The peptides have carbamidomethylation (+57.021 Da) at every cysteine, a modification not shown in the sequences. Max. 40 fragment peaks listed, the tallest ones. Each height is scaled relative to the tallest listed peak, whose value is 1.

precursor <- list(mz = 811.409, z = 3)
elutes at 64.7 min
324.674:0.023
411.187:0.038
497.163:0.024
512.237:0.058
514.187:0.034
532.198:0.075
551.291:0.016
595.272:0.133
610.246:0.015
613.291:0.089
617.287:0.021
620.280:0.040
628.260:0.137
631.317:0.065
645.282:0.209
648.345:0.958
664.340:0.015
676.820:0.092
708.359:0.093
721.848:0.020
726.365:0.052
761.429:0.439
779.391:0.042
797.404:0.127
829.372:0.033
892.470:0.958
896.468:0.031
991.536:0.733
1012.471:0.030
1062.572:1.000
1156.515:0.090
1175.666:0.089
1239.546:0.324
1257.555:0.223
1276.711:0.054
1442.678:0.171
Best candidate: SGANSDIPSPTETLAVMIPQFTR, probability 99%
PTMs: none
Formula: C105H170N28O36S
Backbone bonds with an ion: 11 of 22
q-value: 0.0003
Explained peaks:
y9: 1062.572
y5: 648.345
y7: 892.470
y8: 991.536
y6: 761.429
b13-H2O: 1239.546
b13: 1257.555
b7: 645.282
b7-NH3: 628.260
b12: 1156.515
y10: 1175.666
b6: 532.198
y5-NH3: 631.317
int PSPTE: 512.237
y11: 1276.711
b6-H2O: 514.187
b9: 829.372
y5++: 324.674
a7: 617.287
y4: 551.291

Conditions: Protease: trypsin. Acquisition instrument: Q Exactive.